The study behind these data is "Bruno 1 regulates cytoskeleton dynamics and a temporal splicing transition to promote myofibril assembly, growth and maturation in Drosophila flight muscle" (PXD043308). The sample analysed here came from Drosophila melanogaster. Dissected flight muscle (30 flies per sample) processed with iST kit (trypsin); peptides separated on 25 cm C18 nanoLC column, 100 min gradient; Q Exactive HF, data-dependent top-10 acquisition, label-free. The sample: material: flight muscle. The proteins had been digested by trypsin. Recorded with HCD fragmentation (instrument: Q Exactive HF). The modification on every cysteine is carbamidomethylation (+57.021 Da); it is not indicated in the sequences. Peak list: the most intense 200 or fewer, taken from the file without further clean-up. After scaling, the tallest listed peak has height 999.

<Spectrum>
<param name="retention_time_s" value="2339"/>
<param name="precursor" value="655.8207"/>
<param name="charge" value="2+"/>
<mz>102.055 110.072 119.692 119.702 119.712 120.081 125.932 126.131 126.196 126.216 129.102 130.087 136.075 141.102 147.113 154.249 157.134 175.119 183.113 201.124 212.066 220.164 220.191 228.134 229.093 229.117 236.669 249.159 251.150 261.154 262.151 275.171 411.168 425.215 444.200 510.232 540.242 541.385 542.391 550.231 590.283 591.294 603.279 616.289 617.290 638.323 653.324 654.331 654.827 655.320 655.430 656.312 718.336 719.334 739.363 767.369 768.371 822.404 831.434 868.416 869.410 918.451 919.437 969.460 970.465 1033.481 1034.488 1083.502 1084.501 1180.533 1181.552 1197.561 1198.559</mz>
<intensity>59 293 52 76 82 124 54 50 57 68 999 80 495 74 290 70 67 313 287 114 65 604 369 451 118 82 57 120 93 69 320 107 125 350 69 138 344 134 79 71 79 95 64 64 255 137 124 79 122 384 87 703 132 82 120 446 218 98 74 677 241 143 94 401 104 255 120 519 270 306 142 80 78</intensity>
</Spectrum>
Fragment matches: 175.119 y1 +R, 262.151 y2 +S, 425.215 y3 +Y, 540.242 y4 +D, 653.324 y5 +L, 767.369 y6 +N, 868.416 y7 +T, 969.460 y8 +T, 1083.502 y9 +N, 228.134 b2 +IN, 1180.533 y10-NH3, 201.124 LD-CO internal, 229.093 NN internal, 229.117 LD internal, 136.075 imm(Y), 654.331 y5 iso1, 768.371 y6 iso1, 970.465 y8 iso1, 1084.501 y9 iso1
Peptide call: INNTTNLDYSR
Chance of being right: 99%
Other candidates: none found
PTMs: none; Elemental formula: C54H87N17O21; Calculated mass: 1309.6262 Da; Share of listed intensity explained: 40%; Bonds covered: 9 of 10; Neutral mass: 1309.627 Da; Order not fixed by the main ion series: I1-N2
Likely also present: KFDSLTPEESR (2+, m/z 654.83): 617.290 y5, 718.336 y6, 918.451 b8, 1033.481 y9